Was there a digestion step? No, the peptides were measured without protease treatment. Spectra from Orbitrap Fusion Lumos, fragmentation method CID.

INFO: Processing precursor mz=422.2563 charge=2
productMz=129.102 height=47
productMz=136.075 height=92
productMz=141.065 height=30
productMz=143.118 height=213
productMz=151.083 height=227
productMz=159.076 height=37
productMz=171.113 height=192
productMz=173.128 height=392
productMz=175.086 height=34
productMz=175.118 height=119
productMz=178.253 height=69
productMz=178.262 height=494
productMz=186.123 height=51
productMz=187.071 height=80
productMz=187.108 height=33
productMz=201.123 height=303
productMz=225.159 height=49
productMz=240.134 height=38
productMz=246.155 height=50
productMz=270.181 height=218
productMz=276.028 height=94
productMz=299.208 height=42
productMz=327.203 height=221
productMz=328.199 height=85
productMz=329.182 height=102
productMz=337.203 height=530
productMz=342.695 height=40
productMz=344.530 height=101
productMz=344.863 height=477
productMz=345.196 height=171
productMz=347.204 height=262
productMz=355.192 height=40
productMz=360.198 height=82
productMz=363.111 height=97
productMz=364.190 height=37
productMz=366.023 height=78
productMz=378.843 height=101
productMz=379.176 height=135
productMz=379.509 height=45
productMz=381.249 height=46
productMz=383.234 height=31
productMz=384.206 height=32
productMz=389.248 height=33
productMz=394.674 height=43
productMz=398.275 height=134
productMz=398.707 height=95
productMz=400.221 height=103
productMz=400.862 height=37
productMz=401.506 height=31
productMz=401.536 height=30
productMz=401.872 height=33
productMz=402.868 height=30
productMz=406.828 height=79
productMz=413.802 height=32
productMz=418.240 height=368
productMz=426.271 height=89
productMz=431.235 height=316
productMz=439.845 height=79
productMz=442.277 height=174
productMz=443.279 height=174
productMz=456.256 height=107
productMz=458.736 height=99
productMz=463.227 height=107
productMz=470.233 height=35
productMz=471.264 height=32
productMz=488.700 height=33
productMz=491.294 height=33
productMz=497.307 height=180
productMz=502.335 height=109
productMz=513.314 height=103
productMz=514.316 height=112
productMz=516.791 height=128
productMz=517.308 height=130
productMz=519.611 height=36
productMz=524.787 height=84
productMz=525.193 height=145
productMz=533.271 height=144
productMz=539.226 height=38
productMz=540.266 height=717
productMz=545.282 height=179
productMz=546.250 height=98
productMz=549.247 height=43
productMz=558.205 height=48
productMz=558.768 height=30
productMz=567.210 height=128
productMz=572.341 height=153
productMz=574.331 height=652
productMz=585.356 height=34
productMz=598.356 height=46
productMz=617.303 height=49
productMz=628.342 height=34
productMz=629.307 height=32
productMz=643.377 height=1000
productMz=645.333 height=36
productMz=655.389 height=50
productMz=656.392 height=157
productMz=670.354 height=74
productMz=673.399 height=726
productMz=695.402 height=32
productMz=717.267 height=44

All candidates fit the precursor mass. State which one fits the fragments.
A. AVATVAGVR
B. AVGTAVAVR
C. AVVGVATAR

(C)
Totals of matched b and y ions: 4 for A, 6 for B and 14 for C.

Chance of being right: 99%
Assignments: 143.118 a2, 171.113 b2, 175.118 y1, 246.155 y2, 270.181 b3, 299.208 a4, 327.203 b4, 328.199 y7-H2O²⁺, 329.182 int. GVAT, 337.203 y7²⁺, 347.204 y3, 398.275 a5, 418.240 y4, 426.271 b5, 497.307 b6, 517.308 y5, 574.331 y6, 598.356 b7, 655.389 y7-H2O, 673.399 y7